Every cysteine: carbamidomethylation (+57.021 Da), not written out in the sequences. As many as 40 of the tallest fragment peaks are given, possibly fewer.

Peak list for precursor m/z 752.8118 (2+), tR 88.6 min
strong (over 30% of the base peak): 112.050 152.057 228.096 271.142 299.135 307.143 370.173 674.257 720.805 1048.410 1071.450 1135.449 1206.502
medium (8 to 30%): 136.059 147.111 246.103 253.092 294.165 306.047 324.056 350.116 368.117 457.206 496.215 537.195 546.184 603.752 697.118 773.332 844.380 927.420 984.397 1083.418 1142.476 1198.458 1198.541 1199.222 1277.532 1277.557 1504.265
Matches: {"(+42.01)-ANAASGM(+15.99)AVHDDCK": "almost certain, 99%"}
Error: +0.5 ppm
Bond coverage: 9 of 13
Residues whose order the peaks leave open: A1-N2, G6-A8
Assigned peaks:
147.111 → y_1
228.096 → b_2
253.092 → int. HD
271.142 → a_3
299.135 → b_3
307.143 → y_2
368.117 → int. HDD
370.173 → b_4
457.206 → b_5
496.215 → b_6-H2O
537.195 → y_4
603.752 → y_11(2+)
674.257 → y_5
773.332 → y_6
1048.410 → y_9
1071.450 → y_10-CH4SO
1135.449 → y_10
1198.458 → b_12
1206.502 → y_11
1277.532 → y_12

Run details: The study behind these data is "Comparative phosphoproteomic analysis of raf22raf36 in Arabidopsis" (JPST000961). organism=Arabidopsis thaliana. Peptides were generated by digestion with trypsin. Instrument | TripleTOF 5600.